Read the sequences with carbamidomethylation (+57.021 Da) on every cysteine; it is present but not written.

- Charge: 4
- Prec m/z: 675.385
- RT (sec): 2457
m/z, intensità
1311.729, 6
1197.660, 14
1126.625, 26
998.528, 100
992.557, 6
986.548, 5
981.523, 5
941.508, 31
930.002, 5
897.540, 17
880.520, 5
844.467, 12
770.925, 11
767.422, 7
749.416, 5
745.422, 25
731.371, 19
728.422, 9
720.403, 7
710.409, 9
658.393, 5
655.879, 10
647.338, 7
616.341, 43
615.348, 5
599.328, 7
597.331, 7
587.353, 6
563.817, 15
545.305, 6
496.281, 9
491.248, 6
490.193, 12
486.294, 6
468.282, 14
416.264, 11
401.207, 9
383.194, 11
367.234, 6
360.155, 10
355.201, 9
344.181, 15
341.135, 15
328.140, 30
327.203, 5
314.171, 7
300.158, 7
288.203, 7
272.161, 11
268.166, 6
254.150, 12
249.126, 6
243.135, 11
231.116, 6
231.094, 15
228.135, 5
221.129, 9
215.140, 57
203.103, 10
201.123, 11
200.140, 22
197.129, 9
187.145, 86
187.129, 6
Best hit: TLLSAIELGLFTELAKGPLDAEQLR
Reliability: confident
Modifications: none
Formula: C122H204N30O38
Share of listed intensity explained: 71%
Bonds covered: 15 of 24
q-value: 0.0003
Source protein: Tetracenomycin polyketide synthesis 8-O-methyl transferase TcmO (tcmO, A0A0K2GC41)
Location: 23-47
Species: Nitrospira moscoviensis
Observed mass: 2697.511 Da
Order not fixed by the main ion series: T1-L2, L3-A5, I6-E7, L8-F11, P18-L19, L24-R25
Peak identities: 288.20 y2 | 416.26 y3 | 545.31 y4 | 616.34 y5 | 731.37 y6 | 941.51 y8 | 998.53 y9 | 1126.63 y10 | 563.82 y10++ | 1197.66 y11 | 599.33 y11++ | 655.88 y12++ | 720.40 y13++ | 770.93 y14++ | 215.14 b2 | 486.29 b5 | 728.42 b7 | 300.16 y5-NH3++ | 197.13 b2-H2O | 468.28 b5-H2O | 710.41 b7-H2O | 880.52 b9-H2O | 187.15 a2 | 200.14 internal AK | 201.12 internal LS | 221.13 internal FT-CO | 243.14 internal IE | 249.13 internal FT | 254.15 internal LSA-H2O | 268.17 internal GPL | 272.16 internal LSA | 314.17 internal AIE | 344.18 internal TEL | 383.19 internal GPLD | 401.21 internal SAIE | 491.25 internal LFTE

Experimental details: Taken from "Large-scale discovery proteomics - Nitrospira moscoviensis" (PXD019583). Material from Nitrospira moscoviensis was analysed. Conditions of this sample: strain: M-1; genome: NZ_CP011801.1; material: cells; medium: NOB mineral salts medium with nitrite; setting: membrane bioreactor, steady state; extract: membrane protein fraction (DDM solubilised). Enzymatic digestion was performed using trypsin. Measured on Q Exactive.